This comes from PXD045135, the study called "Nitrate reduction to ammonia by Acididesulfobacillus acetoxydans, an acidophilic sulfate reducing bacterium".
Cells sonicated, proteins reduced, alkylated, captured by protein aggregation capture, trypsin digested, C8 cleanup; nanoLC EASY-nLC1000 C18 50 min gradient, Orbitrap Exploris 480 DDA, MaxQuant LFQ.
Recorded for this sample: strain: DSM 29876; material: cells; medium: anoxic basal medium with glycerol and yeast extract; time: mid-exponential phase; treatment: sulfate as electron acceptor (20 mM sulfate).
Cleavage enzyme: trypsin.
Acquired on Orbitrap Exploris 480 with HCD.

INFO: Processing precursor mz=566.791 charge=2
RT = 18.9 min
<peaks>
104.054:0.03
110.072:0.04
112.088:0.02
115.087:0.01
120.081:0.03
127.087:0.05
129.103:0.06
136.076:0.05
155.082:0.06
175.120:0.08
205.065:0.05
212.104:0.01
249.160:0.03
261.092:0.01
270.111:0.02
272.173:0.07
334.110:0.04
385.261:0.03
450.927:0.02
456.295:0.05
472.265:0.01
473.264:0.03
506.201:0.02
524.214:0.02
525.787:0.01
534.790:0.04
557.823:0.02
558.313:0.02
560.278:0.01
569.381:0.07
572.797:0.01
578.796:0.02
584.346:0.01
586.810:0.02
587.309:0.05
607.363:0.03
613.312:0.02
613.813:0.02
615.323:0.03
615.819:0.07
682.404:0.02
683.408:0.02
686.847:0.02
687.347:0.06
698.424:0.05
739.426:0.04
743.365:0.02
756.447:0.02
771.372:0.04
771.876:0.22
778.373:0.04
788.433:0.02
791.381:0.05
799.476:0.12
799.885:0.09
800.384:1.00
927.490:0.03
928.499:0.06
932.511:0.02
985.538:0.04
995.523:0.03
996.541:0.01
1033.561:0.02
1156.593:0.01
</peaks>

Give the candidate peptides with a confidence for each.
M(+15.99)GETELAIPR [99%]

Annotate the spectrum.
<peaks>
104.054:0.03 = immonium M
110.072:0.04 = unknown
112.088:0.02 = immonium R-NH3
115.087:0.01 = unknown
120.081:0.03 = unknown
127.087:0.05 = unknown
129.103:0.06 = unknown
136.076:0.05 = unknown
155.082:0.06 = unknown
175.120:0.08 = y(1)
205.065:0.05 = b(2)
212.104:0.01 = unknown
249.160:0.03 = unknown
261.092:0.01 = unknown
270.111:0.02 = b(3)-CH4SO
272.173:0.07 = y(2)
334.110:0.04 = b(3)
385.261:0.03 = y(3)
450.927:0.02 = unknown
456.295:0.05 = y(4)
472.265:0.01 = unknown
473.264:0.03 = unknown
506.201:0.02 = unknown
524.214:0.02 = unknown
525.787:0.01 = unknown
534.790:0.04 = parent-CH4SO(2+)
557.823:0.02 = unknown
558.313:0.02 = unknown
560.278:0.01 = unknown
569.381:0.07 = y(5)
572.797:0.01 = unknown
578.796:0.02 = unknown
584.346:0.01 = unknown
586.810:0.02 = unknown
587.309:0.05 = unknown
607.363:0.03 = unknown
613.312:0.02 = unknown
613.813:0.02 = unknown
615.323:0.03 = unknown
615.819:0.07 = unknown
682.404:0.02 = unknown
683.408:0.02 = unknown
686.847:0.02 = unknown
687.347:0.06 = unknown
698.424:0.05 = y(6)
739.426:0.04 = unknown
743.365:0.02 = unknown
756.447:0.02 = unknown
771.372:0.04 = unknown
771.876:0.22 = unknown
778.373:0.04 = unknown
788.433:0.02 = unknown
791.381:0.05 = unknown
799.476:0.12 = y(7)
799.885:0.09 = unknown
800.384:1.00 = unknown
927.490:0.03 = unknown
928.499:0.06 = unknown
932.511:0.02 = unknown
985.538:0.04 = y(9)
995.523:0.03 = unknown
996.541:0.01 = unknown
1033.561:0.02 = unknown
1156.593:0.01 = unknown
</peaks>

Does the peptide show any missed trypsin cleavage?
There are none.

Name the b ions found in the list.
b2 and b3.